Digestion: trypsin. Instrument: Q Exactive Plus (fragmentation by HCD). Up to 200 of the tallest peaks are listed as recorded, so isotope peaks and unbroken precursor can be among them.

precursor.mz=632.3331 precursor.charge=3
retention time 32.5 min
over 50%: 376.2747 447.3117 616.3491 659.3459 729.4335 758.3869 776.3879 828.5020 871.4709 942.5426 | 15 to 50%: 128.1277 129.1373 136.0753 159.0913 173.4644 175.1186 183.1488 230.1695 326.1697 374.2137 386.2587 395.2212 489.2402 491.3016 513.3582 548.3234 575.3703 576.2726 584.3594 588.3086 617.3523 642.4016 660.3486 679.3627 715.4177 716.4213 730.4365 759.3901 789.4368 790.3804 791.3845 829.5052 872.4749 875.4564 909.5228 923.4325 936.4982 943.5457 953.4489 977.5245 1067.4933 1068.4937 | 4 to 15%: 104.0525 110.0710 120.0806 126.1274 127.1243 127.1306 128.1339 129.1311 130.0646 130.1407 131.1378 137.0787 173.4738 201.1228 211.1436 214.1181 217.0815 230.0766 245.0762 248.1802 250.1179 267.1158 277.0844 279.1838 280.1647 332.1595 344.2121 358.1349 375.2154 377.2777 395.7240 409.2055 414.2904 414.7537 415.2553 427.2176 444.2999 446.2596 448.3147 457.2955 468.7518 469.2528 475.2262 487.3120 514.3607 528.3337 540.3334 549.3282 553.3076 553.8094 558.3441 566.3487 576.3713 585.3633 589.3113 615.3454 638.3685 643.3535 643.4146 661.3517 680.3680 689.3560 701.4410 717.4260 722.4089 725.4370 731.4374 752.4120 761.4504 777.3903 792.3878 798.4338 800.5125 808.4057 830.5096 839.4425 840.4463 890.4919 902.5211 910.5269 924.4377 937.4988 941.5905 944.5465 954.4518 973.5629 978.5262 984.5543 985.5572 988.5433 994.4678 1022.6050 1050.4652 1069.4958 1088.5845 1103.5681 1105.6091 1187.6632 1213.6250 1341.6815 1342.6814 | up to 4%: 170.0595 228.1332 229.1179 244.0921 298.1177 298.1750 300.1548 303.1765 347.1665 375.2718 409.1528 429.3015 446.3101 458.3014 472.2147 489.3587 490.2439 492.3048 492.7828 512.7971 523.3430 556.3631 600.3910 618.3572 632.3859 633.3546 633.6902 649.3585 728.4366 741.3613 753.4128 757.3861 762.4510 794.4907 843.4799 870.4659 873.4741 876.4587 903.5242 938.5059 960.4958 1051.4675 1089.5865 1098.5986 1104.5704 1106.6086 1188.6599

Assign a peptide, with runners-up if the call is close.
(tmt)-TIGDIVNYMAVDAQR [99%]

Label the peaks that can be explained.
immonium M	104.0525
reporter ion	126.1274
reporter ion	127.1243
reporter ion	127.1306
reporter ion	128.1277
reporter ion	128.1339
reporter ion	129.1311
reporter ion	129.1373
reporter ion	130.1407
reporter ion	131.1378
immonium Y	136.0753
immonium Y isotope	137.0787
y1	175.1186
intact tag	230.1695
y2	303.1765
y3	374.2137
y3 isotope	375.2154
int NYM	409.1528
b2	444.2999
y4-NH3	472.2147
y4	489.2402
y4 isotope	490.2439
y5	588.3086
y5 isotope	589.3113
b4	616.3491
b4 isotope	617.3523
b4 2nd isotope	618.3572
y6	659.3459
y6 isotope	660.3486
y6 2nd isotope	661.3517
a5	701.4410
b5	729.4335
b5 isotope	730.4365
b5 2nd isotope	731.4374
y7	790.3804
y7 isotope	791.3845
y7 2nd isotope	792.3878
b6	828.5020
b6 isotope	829.5052
b6 2nd isotope	830.5096
b7	942.5426
b7 isotope	943.5457
b7 2nd isotope	944.5465
y8	953.4489
y8 isotope	954.4518
y9-NH3	1050.4652
y9-NH3 isotope	1051.4675
y9	1067.4933
y9 isotope	1068.4937
y9 2nd isotope	1069.4958
b8-NH3	1088.5845
b8-NH3 isotope	1089.5865
b8	1105.6091
b8 isotope	1106.6086

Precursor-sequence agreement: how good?
Expected m/z 632.3347; deviation -2.5 ppm.

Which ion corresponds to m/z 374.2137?
The peak at m/z 374.2137 is y3: the last 3 residues (AQR), charge 1+.

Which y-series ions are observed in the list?
y1, y2, y3, y4, y5, y6, y7, y8 and y9.

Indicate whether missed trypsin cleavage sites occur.
Missed cleavages: none.